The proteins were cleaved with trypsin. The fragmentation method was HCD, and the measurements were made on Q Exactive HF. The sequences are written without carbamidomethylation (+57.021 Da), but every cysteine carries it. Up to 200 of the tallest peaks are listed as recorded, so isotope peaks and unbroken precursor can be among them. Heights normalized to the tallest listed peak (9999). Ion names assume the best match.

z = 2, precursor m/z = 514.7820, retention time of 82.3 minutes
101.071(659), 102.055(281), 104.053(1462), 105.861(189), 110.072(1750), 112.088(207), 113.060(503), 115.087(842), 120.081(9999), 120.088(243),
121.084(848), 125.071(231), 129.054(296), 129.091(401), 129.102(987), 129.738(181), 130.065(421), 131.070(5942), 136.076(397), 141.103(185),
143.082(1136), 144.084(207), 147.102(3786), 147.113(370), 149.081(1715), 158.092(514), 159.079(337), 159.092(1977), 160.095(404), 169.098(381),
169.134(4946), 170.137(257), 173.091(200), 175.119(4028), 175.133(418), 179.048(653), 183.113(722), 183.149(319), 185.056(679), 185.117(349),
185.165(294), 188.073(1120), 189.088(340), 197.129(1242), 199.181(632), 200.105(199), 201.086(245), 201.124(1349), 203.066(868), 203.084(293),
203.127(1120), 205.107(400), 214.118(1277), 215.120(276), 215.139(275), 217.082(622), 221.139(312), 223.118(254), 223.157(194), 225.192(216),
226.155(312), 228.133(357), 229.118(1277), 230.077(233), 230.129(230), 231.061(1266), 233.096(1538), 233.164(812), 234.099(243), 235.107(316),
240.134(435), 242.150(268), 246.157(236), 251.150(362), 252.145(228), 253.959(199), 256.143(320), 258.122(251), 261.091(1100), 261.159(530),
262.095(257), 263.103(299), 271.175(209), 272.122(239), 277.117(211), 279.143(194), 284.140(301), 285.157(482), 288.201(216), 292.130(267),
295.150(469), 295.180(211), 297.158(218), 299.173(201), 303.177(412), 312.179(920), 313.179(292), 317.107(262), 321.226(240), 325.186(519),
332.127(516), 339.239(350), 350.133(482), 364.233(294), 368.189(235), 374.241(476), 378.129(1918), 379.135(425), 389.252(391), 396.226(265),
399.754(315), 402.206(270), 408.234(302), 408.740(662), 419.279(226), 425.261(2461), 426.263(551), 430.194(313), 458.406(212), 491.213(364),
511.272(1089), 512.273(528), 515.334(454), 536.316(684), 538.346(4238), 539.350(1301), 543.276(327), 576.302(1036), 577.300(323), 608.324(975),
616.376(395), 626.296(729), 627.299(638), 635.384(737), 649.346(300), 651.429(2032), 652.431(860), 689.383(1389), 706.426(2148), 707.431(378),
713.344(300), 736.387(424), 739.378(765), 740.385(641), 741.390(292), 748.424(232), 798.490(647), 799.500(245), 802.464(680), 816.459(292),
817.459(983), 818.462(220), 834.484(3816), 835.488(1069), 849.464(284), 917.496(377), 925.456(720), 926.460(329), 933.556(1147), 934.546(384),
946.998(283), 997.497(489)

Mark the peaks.
| m/z | ion |
|---|---|
| 110.07 | immonium H |
| 112.09 | immonium R-NH3 |
| 120.08 | immonium F |
| 121.08 | immonium F 13C |
| 158.09 | y(1)-NH3 |
| 175.12 | y(1) |
| 203.07 | a(2) |
| 231.06 | b(2) |
| 295.15 | y(2)-NH3 |
| 312.18 | y(2) |
| 313.18 | y(2) 13C |
| 350.13 | a(3) |
| 364.23 | int. LLH |
| 374.24 | int. FLL |
| 378.13 | b(3) |
| 379.14 | b(3) 13C |
| 399.75 | y(6) 2+ |
| 408.23 | y(3)-NH3 |
| 425.26 | y(3) |
| 426.26 | y(3) 13C |
| 491.21 | b(4) |
| 538.35 | y(4) |
| 539.35 | y(4) 13C |
| 651.43 | y(5) |
| 652.43 | y(5) 13C |

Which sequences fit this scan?
1. DDFLLLHR (firm, 99%)
Looks chimeric with: KPLPWNDAFHIQPQHAR (4+, m/z 514.52): b(2) 226.16, y(2) 246.16, b(3) 339.24, y(4) 511.27, y(5) 608.32, y(6) 736.39, y(7) 849.46